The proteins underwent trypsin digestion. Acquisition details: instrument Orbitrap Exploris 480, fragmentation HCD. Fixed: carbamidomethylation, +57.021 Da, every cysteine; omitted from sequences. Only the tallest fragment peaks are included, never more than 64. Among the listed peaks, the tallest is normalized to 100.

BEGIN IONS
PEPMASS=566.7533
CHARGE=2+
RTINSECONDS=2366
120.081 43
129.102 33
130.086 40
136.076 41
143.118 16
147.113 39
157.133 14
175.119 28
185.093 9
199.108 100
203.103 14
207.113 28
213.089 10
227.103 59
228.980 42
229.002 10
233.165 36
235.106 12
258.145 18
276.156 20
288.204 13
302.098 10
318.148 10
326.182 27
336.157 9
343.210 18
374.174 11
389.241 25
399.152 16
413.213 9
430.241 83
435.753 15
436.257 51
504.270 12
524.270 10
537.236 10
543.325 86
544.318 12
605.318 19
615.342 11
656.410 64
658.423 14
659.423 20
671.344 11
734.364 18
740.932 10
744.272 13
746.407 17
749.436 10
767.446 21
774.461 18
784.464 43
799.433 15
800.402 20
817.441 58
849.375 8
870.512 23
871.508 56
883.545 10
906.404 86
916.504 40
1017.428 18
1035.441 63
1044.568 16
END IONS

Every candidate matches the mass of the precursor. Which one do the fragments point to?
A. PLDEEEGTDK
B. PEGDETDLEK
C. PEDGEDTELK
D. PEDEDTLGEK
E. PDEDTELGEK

Choice B, PEGDETDLEK. Matched b and y fragment ions: 2 for A, 12 for B, 9 for C, 5 for D and 4 for E.

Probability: 0.99
Ion assignments: y1 at 147.11; y2 at 276.16; y3 at 389.24; y4 at 504.27; y5 at 605.32; y6 at 734.36; y7 at 849.38; y8 at 906.40; y9 at 1035.44; b2 at 227.10; b4 at 399.15; b7 at 744.27; y1-H2O at 129.10; y1-NH3 at 130.09; y2-H2O at 258.15; y9-H2O at 1017.43; a2 at 199.11; EGD internal at 302.10